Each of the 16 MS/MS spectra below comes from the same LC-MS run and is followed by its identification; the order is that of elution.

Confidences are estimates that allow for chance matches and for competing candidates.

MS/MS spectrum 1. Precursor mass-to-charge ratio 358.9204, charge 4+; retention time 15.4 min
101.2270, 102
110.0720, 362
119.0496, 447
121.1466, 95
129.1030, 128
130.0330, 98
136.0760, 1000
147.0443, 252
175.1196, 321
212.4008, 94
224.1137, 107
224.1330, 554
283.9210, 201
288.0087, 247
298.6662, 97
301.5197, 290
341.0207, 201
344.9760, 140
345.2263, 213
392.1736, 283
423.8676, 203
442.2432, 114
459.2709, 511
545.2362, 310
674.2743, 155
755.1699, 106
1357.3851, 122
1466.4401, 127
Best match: YGSERDEHNAVR
Confidence: highly likely
Ions assigned: 175.1196 = y1 +R, 345.2263 = y3 +AV, 459.2709 = y4 +N, 298.6662 = y5(2+) +H, 423.8676 = y11(3+), 442.2432 = y4-NH3, 110.0720 = Imm-H, 136.0760 = Imm-Y

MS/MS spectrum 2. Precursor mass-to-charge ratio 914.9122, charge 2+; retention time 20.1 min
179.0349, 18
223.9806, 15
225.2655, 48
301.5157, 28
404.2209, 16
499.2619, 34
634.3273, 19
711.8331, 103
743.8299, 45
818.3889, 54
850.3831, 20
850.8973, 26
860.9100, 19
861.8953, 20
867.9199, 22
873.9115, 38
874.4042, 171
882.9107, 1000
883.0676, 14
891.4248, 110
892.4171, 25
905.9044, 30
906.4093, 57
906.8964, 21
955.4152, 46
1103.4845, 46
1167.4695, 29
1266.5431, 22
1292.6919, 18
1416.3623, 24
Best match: VAGDRYPDM[Oxidation]SSTSAARE
Confidence: highly likely
Ions assigned: 955.4152 = y9, 743.8299 = y13(2+), 499.2619 = b5, 874.4042 = b8 +YPD, 711.8331 = y13-CH4SO(2+), 882.9107 = p-CH4SO(2+), 905.9044 = p-H2O(2+), 906.4093 = p-H2O(2+) M+1

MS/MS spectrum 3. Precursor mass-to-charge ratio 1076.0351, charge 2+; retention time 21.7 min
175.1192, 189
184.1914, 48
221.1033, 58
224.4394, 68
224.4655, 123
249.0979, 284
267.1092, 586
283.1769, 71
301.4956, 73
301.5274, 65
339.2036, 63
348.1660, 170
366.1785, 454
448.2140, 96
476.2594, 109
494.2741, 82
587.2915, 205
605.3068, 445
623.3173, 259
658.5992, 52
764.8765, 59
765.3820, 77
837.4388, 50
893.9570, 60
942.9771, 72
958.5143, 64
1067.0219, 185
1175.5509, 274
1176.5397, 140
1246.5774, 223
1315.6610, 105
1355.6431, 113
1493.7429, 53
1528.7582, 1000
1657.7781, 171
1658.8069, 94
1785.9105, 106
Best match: EHVKEPGKAPLC[Carbamidomethyl]GNSVGTDR
Confidence: highly likely
Ions assigned: 175.1192 = y1 +R, 448.2140 = y4 +GTD, 1175.5509 = y11, 1246.5774 = y12 +A, 1528.7582 = y15 +PGK, 764.8765 = y15(2+), 1657.7781 = y16 +E, 1785.9105 = y17 +K, 942.9771 = y18(2+) +V, 267.1092 = b2 +EH, 366.1785 = b3 +V, 494.2741 = b4 +K, 623.3173 = b5 +E, 249.0979 = b2-H2O, 348.1660 = b3-H2O, 476.2594 = b4-H2O, 605.3068 = b5-H2O, 958.5143 = b9-H2O, 1067.0219 = p-H2O(2+), 283.1769 = internal-PGK, 765.3820 = y15(2+) M+1

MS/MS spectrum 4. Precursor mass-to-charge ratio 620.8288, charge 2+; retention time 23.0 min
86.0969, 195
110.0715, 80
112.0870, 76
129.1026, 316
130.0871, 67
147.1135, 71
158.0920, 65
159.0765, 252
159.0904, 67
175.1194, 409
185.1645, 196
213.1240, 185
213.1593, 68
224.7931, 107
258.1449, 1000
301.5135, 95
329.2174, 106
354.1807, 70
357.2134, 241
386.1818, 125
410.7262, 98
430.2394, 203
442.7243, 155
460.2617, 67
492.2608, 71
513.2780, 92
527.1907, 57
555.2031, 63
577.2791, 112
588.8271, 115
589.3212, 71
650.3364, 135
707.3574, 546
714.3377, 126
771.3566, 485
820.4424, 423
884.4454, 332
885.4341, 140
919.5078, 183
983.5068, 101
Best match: TGVVIGHM[Oxidation]GPTR
Confidence: almost certain
Ions assigned: 175.1194 = y1 +R, 430.2394 = y4 +GPT, 577.2791 = y5 +M[Oxidation], 714.3377 = y6 +H, 771.3566 = y7 +G, 386.1818 = y7(2+), 884.4454 = y8 +I, 442.7243 = y8(2+), 983.5068 = y9 +V, 492.2608 = y9(2+), 159.0765 = b2 +TG, 258.1449 = b3 +V, 357.2134 = b4 +V, 158.0920 = y1-NH3, 513.2780 = y5-CH4SO, 650.3364 = y6-CH4SO, 707.3574 = y7-CH4SO, 354.1807 = y7-CH4SO(2+), 820.4424 = y8-CH4SO, 410.7262 = y8-CH4SO(2+), 919.5078 = y9-CH4SO, 460.2617 = y9-CH4SO(2+), 329.2174 = a4, 588.8271 = p-CH4SO(2+), 185.1645 = internal-VI-CO, 213.1593 = internal-VI, 86.0969 = Imm-L/I, 110.0715 = Imm-H, 112.0870 = Imm-R-NH3

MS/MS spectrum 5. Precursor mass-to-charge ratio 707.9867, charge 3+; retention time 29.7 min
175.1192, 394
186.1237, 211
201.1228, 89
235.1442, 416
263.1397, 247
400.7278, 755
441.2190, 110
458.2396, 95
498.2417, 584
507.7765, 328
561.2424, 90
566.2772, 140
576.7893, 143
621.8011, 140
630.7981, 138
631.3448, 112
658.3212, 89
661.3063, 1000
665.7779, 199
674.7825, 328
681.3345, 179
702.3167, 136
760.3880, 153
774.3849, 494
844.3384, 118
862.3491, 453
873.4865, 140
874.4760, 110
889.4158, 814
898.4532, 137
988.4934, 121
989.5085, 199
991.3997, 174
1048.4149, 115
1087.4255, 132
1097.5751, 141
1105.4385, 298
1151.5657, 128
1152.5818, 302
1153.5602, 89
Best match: EGSMRWDEGGKDIYGHER
Confidence: almost certain
Ions assigned: 175.1192 = y1 +R, 441.2190 = y3 +HE, 498.2417 = y4 +G, 661.3063 = y5 +Y, 774.3849 = y6 +I, 889.4158 = y7 +D, 566.2772 = y10(2+) +GGK, 630.7981 = y11(2+) +E, 561.2424 = b5, 862.3491 = b7 +WD, 991.3997 = b8 +E, 1048.4149 = b9 +G, 1105.4385 = b10 +G, 674.7825 = b12(2+) +KD, 621.8011 = y11-H2O(2+), 844.3384 = b7-H2O, 1087.4255 = b10-H2O, 665.7779 = b12-H2O(2+), 702.3167 = p-NH3(3+), 186.1237 = internal-GK

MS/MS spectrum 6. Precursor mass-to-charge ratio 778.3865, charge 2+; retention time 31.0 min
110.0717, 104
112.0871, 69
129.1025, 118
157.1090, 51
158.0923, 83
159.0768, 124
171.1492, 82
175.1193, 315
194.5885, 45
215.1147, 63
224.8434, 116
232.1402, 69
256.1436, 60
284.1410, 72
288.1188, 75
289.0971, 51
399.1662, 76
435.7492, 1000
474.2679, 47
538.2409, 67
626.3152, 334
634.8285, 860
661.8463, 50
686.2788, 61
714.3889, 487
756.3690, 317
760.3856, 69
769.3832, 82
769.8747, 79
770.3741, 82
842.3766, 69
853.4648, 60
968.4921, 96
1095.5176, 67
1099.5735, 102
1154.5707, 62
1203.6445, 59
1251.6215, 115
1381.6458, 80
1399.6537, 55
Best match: TGEPWDRPTGAGVGR
Confidence: highly likely
Ions assigned: 175.1193 = y1 +R, 232.1402 = y2 +G, 714.3889 = y8, 435.7492 = y9(2+) +R, 634.8285 = y12(2+) +PWD, 159.0768 = b2 +TG, 288.1188 = b3 +E, 686.2788 = b6 +PWD, 842.3766 = b7 +R, 1381.6458 = b14, 157.1090 = y1-H2O, 158.0923 = y1-NH3, 215.1147 = y2-NH3, 853.4648 = y9-NH3, 968.4921 = y10-NH3, 1154.5707 = y11-NH3, 1251.6215 = y12-NH3, 626.3152 = y12-NH3(2+), 769.3832 = p-H2O(2+), 769.8747 = p-NH3(2+), 256.1436 = internal-PW-CO, 284.1410 = internal-PW, 399.1662 = internal-PWD, 112.0871 = Imm-R-NH3, 770.3741 = p-NH3(2+) M+1

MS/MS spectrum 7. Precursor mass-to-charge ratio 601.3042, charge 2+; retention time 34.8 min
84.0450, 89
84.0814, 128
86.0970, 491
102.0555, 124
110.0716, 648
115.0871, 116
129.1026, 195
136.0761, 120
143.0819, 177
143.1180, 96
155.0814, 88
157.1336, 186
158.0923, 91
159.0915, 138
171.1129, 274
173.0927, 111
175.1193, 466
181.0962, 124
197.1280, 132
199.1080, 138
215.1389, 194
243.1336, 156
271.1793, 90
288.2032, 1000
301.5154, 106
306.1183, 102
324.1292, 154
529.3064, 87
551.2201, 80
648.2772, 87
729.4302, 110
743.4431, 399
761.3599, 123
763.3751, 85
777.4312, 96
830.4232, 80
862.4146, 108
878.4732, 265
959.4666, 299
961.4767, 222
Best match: DAHTQFVDLR
Confidence: highly likely
Ions assigned: 175.1193 = y1 +R, 288.2032 = y2 +L, 777.4312 = y6, 878.4732 = y7 +T, 324.1292 = b3 +DAH, 158.0923 = y1-NH3, 271.1793 = y2-NH3, 306.1183 = b3-H2O, 84.0450 = Imm-Q-NH3, 86.0970 = Imm-L/I, 110.0716 = Imm-H

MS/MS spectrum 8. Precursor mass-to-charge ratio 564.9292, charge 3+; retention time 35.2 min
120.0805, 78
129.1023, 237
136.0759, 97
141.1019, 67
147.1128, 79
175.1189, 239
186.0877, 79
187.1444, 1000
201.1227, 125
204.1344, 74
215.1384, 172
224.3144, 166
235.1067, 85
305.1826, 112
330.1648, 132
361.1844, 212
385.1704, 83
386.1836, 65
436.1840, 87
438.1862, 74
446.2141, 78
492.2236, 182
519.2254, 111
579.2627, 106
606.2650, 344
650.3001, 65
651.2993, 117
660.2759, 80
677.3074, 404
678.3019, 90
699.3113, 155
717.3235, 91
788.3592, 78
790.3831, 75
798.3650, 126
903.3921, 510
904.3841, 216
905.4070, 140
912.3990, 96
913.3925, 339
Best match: KGMDSPTADIANMGER
Confidence: almost certain
Ions assigned: 175.1189 = y1 +R, 361.1844 = y3 +GE, 492.2236 = y4 +M, 606.2650 = y5 +N, 677.3074 = y6 +A, 790.3831 = y7 +I, 905.4070 = y8 +D, 519.2254 = b5, 717.3235 = b7 +PT, 788.3592 = b8 +A, 903.3921 = b9 +D, 660.2759 = y6-NH3, 579.2627 = y11-NH3(2+), 699.3113 = b7-H2O, 186.0877 = internal-AN, 385.1704 = internal-PTAD

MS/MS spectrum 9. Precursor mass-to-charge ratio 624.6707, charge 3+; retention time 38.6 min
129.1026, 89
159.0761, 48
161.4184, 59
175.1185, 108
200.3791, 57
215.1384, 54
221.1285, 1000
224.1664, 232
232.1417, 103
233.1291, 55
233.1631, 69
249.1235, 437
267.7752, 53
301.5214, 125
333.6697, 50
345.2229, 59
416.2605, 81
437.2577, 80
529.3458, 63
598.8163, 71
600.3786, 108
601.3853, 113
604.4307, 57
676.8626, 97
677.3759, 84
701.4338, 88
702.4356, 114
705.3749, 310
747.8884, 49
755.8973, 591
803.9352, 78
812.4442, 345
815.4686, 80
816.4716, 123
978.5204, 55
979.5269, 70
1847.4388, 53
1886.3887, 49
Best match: TFITGGVHADRVIVC[Carbamidomethyl]AR
Confidence: highly likely
Ions assigned: 175.1185 = y1 +R, 437.2577 = y7(2+), 598.8163 = y10(2+) +HAD, 676.8626 = y12(2+) +GV, 705.3749 = y13(2+) +G, 755.8973 = y14(2+) +T, 812.4442 = y15(2+) +I, 249.1235 = b2 +TF, 221.1285 = a2, 159.0761 = internal-TG, 215.1384 = internal-IT
Likely co-fragmented peptide: GGGPYNTAIALGR [z=2] - 232.1417 = y2, 345.2229 = y3, 416.2605 = y4, 529.3458 = y5, 600.3786 = y6, 701.4338 = y7, 815.4686 = y8

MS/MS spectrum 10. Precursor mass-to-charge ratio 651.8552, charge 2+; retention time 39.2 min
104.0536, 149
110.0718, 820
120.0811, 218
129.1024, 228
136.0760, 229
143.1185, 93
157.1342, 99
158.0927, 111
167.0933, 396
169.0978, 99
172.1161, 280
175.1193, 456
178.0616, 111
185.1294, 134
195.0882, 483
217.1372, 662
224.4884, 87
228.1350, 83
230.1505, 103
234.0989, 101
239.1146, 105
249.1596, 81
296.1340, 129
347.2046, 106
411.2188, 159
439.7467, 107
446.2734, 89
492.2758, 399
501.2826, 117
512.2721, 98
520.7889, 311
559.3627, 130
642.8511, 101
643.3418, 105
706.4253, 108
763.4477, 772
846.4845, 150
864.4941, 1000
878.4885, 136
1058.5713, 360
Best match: MIGHTGFLVTAR
Confidence: almost certain
Ions assigned: 175.1193 = y1 +R, 347.2046 = y3 +TA, 446.2734 = y4 +V, 559.3627 = y5 +L, 706.4253 = y6 +F, 763.4477 = y7 +G, 864.4941 = y8 +T, 501.2826 = y9(2+) +H, 1058.5713 = y10 +G, 158.0927 = y1-NH3, 846.4845 = y8-H2O, 492.2758 = y9-H2O(2+), 520.7889 = y10-H2O(2+), 217.1372 = a2, 642.8511 = p-H2O(2+), 643.3418 = p-NH3(2+), 167.0933 = internal-GH-CO, 195.0882 = internal-GH, 239.1146 = internal-HT, 296.1340 = internal-GHT, 104.0536 = Imm-M, 110.0718 = Imm-H, 120.0811 = Imm-F

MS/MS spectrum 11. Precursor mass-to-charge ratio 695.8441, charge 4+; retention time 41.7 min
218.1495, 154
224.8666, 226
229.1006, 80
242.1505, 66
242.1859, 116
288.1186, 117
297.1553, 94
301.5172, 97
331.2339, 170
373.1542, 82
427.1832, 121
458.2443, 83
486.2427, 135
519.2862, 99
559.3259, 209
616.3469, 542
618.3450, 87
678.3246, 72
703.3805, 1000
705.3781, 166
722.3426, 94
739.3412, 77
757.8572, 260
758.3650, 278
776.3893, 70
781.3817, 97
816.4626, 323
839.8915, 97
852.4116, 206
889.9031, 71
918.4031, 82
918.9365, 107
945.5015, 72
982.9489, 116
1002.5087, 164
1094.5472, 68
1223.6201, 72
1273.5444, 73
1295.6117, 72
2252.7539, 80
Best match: IKYGAQDISAHDSGAYTGEISGPMLAK
Confidence: highly likely
Ions assigned: 218.1495 = y2 +AK, 331.2339 = y3 +L, 559.3259 = y5 +PM, 616.3469 = y6 +G, 703.3805 = y7 +S, 816.4626 = y8 +I, 945.5015 = y9 +E, 242.1859 = b2 +IK, 776.3893 = b7, 722.3426 = b14(2+), 757.8572 = b15(2+) +A, 889.9031 = b17(2+) +YT, 982.9489 = b19(2+) +GE, 229.1006 = internal-PM, 288.1186 = internal-TGE, 373.1542 = internal-SGPM, 758.3650 = b15(2+) M+1

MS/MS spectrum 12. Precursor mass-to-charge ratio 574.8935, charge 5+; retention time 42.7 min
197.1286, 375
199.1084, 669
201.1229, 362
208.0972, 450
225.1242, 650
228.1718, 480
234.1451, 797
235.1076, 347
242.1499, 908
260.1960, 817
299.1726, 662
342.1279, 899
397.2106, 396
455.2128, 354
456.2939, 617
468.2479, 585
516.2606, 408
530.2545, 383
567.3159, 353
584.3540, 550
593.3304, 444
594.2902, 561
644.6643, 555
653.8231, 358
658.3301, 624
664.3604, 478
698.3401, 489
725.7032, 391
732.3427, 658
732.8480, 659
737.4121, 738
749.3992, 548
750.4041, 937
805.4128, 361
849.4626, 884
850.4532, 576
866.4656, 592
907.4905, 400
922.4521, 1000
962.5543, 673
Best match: LQPEDIKDQRELEWSHEGIVAYSK
Confidence: highly likely
Ions assigned: 234.1451 = y2 +SK, 397.2106 = y3 +Y, 199.1084 = y3(2+), 567.3159 = y5 +VA, 737.4121 = y7 +GI, 866.4656 = y8 +E, 644.6643 = y16(3+), 725.7032 = y18(3+) +KD, 242.1499 = b2 +LQ, 468.2479 = b4 +PE, 225.1242 = b2-NH3, 922.4521 = b8-NH3, 342.1279 = internal-PED, 455.2128 = internal-PEDI, 698.3401 = internal-PEDIKD

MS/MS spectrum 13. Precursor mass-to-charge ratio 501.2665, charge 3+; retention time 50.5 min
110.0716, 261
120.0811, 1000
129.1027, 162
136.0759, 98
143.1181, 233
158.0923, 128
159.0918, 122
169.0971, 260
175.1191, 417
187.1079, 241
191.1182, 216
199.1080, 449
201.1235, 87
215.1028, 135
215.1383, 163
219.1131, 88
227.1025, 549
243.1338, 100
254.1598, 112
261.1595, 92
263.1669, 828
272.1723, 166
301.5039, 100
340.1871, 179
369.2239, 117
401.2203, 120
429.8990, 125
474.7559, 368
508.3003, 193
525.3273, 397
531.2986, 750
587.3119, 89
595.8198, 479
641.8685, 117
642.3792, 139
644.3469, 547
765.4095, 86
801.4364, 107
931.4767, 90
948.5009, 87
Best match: VDPELFFEPRPR
Confidence: almost certain
Ions assigned: 175.1191 = y1 +R, 272.1723 = y2 +P, 525.3273 = y4 +PR, 263.1669 = y4(2+), 801.4364 = y6 +FE, 401.2203 = y6(2+), 948.5009 = y7 +F, 474.7559 = y7(2+), 531.2986 = y8(2+) +L, 595.8198 = y9(2+) +E, 644.3469 = y10(2+) +P, 429.8990 = y10(3+), 215.1028 = b2 +VD, 158.0923 = y1-NH3, 254.1598 = y2-H2O, 508.3003 = y4-NH3, 931.4767 = y7-NH3, 587.3119 = y9-NH3(2+), 187.1079 = a2, 199.1080 = internal-PE-CO, 215.1383 = internal-EL-CO, 227.1025 = internal-PE, 243.1338 = internal-EL, 261.1595 = internal-LF, 340.1871 = internal-PEL, 120.0811 = Imm-F

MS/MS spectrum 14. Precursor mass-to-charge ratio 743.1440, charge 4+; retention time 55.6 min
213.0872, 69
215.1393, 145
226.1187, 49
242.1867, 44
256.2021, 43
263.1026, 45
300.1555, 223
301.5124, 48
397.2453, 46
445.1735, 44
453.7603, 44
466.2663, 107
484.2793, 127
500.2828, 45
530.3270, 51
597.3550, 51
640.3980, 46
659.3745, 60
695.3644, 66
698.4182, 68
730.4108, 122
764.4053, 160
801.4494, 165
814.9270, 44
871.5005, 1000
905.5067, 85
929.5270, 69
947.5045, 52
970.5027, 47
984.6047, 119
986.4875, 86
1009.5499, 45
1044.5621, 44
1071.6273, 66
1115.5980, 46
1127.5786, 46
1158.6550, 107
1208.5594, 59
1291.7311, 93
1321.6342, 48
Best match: ALDLKVETKPDMTPVSEADKAAEELIR
Confidence: highly likely
Ions assigned: 530.3270 = y4, 659.3745 = y5 +E, 730.4108 = y6 +A, 801.4494 = y7 +A, 929.5270 = y8 +K, 1044.5621 = y9 +D, 1115.5980 = y10 +A, 764.4053 = y14(2+), 814.9270 = y15(2+) +T, 986.4875 = y18(2+) +PDM, 300.1555 = b3 +ALD, 640.3980 = b6 +LKV, 445.1735 = internal-PDMT

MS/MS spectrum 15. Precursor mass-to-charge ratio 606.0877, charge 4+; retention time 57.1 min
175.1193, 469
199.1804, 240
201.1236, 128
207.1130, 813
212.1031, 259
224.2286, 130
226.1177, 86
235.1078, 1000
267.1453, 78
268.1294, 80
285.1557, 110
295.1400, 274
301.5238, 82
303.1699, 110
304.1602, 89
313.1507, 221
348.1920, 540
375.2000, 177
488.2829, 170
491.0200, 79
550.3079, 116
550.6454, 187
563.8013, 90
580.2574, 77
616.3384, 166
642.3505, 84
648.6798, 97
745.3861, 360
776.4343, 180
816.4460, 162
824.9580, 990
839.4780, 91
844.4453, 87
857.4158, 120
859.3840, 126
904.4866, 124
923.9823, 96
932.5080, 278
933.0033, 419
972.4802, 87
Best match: SFILPGGTPGAALLHQAC[Carbamidomethyl]TVVRR
Confidence: highly likely
Ions assigned: 175.1193 = y1 +R, 563.8013 = y9(2+), 776.4343 = y14(2+), 824.9580 = y15(2+) +P, 550.3079 = y15(3+), 932.5080 = y18(2+) +GGT, 235.1078 = b2 +SF, 348.1920 = b3 +I, 816.4460 = b17(2+), 844.4453 = y7-NH3, 923.9823 = y18-NH3(2+), 207.1130 = a2, 201.1236 = internal-TV, 212.1031 = internal-PGG, 226.1177 = internal-PGA, 313.1507 = internal-PGGT, 550.6454 = y15(3+) M+1, 933.0033 = y18(2+) M+1

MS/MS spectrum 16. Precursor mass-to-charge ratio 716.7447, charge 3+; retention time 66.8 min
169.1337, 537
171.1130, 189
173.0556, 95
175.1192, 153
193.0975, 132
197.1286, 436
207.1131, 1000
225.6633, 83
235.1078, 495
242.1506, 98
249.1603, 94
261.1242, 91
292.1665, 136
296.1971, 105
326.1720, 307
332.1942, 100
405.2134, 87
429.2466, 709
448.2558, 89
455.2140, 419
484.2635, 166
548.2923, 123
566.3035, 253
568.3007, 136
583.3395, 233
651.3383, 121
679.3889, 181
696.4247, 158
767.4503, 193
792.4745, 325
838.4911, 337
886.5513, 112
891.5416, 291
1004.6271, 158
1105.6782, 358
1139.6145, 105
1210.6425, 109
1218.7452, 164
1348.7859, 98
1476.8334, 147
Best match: AYLGAPVEEITLVLLHPGGAK
Confidence: almost certain
Ions assigned: 332.1942 = y4, 429.2466 = y5 +P, 566.3035 = y6 +H, 679.3889 = y7 +L, 792.4745 = y8 +L, 891.5416 = y9 +V, 1004.6271 = y10 +L, 1105.6782 = y11 +T, 1218.7452 = y12 +I, 1476.8334 = y14 +EE, 235.1078 = b2 +AY, 405.2134 = b4 +LG, 207.1131 = a2, 169.1337 = internal-PV-CO, 171.1130 = internal-LG, 197.1286 = internal-PV, 242.1506 = internal-LGA, 326.1720 = internal-PVE, 455.2140 = internal-PVEE, 568.3007 = internal-PVEEI

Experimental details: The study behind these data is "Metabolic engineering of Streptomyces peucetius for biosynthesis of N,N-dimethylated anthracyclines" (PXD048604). organism=Streptomyces peucetius subsp. caesius. Digestion was done with trypsin. Instrument = Q Exactive HF; fragmentation = HCD.